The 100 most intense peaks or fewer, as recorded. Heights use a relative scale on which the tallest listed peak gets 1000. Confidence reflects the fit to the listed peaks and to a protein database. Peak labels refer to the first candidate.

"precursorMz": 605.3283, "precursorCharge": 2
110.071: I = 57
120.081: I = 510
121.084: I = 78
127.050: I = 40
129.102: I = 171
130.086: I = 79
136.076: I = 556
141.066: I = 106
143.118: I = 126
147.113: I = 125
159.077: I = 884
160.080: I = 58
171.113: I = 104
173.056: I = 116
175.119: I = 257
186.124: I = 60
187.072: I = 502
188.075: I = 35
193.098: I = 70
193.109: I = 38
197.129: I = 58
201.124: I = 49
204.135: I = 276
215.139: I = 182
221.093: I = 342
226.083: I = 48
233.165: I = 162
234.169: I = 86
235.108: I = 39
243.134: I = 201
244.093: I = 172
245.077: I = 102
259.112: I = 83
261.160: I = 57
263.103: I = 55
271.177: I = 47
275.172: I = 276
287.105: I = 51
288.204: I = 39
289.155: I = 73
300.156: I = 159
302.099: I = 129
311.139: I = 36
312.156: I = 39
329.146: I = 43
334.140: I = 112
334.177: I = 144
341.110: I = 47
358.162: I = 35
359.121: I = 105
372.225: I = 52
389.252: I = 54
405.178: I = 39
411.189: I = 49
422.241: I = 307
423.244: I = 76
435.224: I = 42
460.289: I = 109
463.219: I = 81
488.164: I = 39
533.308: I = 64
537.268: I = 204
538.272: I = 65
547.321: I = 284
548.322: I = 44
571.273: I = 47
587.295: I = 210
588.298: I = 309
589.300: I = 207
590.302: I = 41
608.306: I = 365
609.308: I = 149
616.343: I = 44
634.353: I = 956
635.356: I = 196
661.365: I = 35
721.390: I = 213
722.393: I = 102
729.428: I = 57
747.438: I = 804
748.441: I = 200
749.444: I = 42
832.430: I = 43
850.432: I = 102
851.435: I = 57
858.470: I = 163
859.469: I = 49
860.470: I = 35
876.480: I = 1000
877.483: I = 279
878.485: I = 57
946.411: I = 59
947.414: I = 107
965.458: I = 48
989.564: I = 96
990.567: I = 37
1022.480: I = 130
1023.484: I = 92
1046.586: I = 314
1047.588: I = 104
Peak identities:
175.12  y1 +R
288.20  y2 +I
389.25  y3 +T
460.29  y4 +A
547.32  y5 +S
634.35  y6 +S
747.44  y7 +L
876.48  y8 +E
989.56  y9 +I
1046.59  y10 +G
221.09  b2 +YG
334.18  b3 +I
463.22  b4 +E
271.18  y2-NH3
372.23  y3-NH3
616.34  y6-H2O
729.43  y7-H2O
858.47  y8-H2O
193.10  a2
435.22  a4
300.16  GIE internal
136.08  immonium Y
548.32  y5 13C
635.36  y6 13C
748.44  y7 13C
749.44  y7 13C2
859.47  y8-H2O 13C
860.47  y8-H2O 13C2
877.48  y8 13C
878.49  y8 13C2
990.57  y9 13C
1047.59  y10 13C
Ranked matches: {"YGIELSSATIR": 0.99}
Theoretical neutral mass: 1208.6401 Da | Matched intensity: 43% | Protein's organism: Fusobacterium nucleatum | Neutral mass: 1208.642 Da | Residues whose order the peaks leave open: none

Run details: Sampled organism(s): Fusobacterium nucleatum subsp. nucleatum ATCC 23726. Recorded for this sample: strain: ATCC 23726; material: cells; genome: NZ_CP028109.1. Protein digestion was performed with trypsin. Fragmentation by HCD; spectra measured on Orbitrap Fusion.